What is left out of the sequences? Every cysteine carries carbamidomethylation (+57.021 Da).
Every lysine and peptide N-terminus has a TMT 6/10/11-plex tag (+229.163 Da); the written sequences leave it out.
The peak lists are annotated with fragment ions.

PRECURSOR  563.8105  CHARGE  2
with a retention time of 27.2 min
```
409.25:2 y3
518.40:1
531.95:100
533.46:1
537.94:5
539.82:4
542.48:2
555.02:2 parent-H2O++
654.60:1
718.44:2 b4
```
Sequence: M[+15.9949]VIEYAR - good, 90%
Mods: oxidation on M1
Elemental formula: C47[13C]4H84N11[15N]O14S
Monoisotopic mass: 1125.6055 Da
Explained intensity: 5%
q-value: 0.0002
Protein match: Beta-hexosaminidase subunit beta (HEXB, P07686)
Location: 273-279
Organism: Homo sapiens
Precursor neutral mass: 1125.606 Da

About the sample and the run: The analysed material came from Homo sapiens. Recorded for this sample: run type: fraction series; material: hiPSC-derived pancreatic endocrine cells and adult pancreatic islets (mixed in TMT pool); extract: basic pH reversed-phase peptide fraction. The protease here was trypsin. The instrument in this experiment was Orbitrap Fusion; ions were fragmented by CID. Fragments were measured at unit resolution, so match them within 0.5 m/z.